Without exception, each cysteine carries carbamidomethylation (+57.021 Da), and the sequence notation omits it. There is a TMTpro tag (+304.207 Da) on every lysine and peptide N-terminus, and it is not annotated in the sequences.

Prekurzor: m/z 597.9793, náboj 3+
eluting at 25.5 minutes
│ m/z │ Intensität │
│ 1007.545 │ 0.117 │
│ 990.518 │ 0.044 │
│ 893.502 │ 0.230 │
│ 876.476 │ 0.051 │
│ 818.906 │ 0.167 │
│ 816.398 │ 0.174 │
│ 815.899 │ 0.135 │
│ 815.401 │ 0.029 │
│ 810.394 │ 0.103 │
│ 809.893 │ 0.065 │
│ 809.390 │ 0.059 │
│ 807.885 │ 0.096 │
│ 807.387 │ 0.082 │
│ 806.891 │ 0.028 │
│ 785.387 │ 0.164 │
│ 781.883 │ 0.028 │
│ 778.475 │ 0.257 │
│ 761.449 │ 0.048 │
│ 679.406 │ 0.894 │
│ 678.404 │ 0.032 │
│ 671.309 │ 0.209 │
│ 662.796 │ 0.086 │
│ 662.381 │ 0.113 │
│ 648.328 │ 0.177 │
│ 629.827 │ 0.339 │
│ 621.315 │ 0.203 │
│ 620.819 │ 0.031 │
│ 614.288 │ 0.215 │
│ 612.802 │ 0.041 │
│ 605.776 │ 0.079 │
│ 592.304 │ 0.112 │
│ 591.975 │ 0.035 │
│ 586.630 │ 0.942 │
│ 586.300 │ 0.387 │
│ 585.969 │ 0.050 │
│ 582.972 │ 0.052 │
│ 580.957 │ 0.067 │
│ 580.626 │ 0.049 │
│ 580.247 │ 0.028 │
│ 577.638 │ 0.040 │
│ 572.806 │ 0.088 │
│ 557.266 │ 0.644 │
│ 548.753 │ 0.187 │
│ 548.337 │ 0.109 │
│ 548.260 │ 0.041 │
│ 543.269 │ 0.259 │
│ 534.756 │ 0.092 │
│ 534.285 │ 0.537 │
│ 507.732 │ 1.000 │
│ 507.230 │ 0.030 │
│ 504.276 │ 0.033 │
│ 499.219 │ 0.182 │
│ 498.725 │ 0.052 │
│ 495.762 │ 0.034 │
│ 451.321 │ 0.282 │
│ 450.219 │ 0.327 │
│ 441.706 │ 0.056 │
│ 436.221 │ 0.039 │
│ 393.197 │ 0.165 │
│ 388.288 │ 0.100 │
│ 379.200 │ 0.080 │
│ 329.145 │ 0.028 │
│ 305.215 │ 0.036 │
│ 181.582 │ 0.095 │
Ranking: {"NDNHNDVNNK": "99%"}
Modified residues: only the fixed ones
Monoisotopic mass: 1790.9157 Da
Explained intensity: 68%
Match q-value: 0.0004
Taxon: Plasmodium falciparum
Observed mass: 1790.916 Da
Residues the ladder does not order: N1-D2
Peaks accounted for: y1 451.321, y3 679.406, y4 778.475, y5 893.502, y6 1007.545, y6++ 504.276, y7++ 572.806, y8++ 629.827, b2 534.285, b3 648.328, b4 785.387, b4++ 393.197, b5++ 450.219, b6++ 507.732, b7++ 557.266, b8++ 614.288, b9++ 671.309, y2-NH3 548.337, y3-NH3 662.381, y4-NH3 761.449, y5-NH3 876.476, y6-NH3 990.518, y6-NH3++ 495.762, y8-H2O++ 620.819, y8-NH3++ 621.315, b5-NH3++ 441.706, b6-H2O++ 498.725, b6-NH3++ 499.219, b7-H2O++ 548.260, b7-NH3++ 548.753, b8-NH3++ 605.776, b9-NH3++ 662.796, prec-H2O+++ 591.975, prec-NH3+++ 592.304, NDV internal 329.145, cleaved tag 305.215

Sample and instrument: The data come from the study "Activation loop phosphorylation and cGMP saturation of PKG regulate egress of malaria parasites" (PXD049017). The sample was taken from Plasmodium falciparum 3D7. Conditions of this sample: strain: 3D7; material: schizonts; treatment: compound 2 for 2 h then washout for 15 min; extract: phosphopeptides (SMOAC TiO2 and Fe-NTA), high pH reversed-phase fraction; tmt mix: PKG-GFP control, pkg T695A and pkg T695E lines (rapamycin treated), 3 biological x 2 technical replicates; fraction: 4. For digestion, trypsin was used. Instrument: Orbitrap Eclipse, CID.